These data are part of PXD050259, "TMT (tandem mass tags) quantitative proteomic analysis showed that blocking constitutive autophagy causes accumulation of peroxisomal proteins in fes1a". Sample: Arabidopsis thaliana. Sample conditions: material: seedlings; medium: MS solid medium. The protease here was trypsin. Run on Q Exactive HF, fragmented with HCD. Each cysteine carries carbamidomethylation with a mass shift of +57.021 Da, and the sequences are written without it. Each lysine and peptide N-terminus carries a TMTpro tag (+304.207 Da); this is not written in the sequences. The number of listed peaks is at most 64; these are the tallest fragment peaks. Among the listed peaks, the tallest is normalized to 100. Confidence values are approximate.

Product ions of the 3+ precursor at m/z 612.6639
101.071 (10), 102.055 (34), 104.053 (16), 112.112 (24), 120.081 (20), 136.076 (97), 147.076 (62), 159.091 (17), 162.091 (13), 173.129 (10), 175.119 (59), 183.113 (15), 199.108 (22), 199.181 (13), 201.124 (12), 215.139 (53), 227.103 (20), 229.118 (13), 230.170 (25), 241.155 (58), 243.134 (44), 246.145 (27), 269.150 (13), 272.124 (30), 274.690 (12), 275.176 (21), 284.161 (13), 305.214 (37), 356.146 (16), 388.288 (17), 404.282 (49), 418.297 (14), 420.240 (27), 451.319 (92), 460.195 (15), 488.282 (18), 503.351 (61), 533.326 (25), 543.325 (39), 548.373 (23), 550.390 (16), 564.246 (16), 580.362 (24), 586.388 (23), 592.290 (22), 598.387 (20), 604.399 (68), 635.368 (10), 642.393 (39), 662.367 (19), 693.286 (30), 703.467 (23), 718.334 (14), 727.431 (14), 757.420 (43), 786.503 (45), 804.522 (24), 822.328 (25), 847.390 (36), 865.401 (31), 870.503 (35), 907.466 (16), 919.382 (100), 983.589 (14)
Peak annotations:
y7 919.38
b3 604.40
b2 503.35
y1 175.12
b1 404.28
b5-18 786.50
cleaved tag 305.21
imm E 102.06
y5 693.29
y6 822.33
b5 804.52
b3-18 586.39
b4 703.47
imm M 104.05
y4 564.25
int PEE 356.15
y7(2+) 460.20
Assignment: VVTVTLPEEEMER
Est. probability: 0.99
Modified residues: only the fixed ones
Chemical formula: C73[13C]7H135N17[15N]2O27S
Calculated monoisotopic mass: 1834.9671 Da
Mass error: +1.5 ppm
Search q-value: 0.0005
Neutral mass: 1834.970 Da
Stretches of unproven order: E10-E12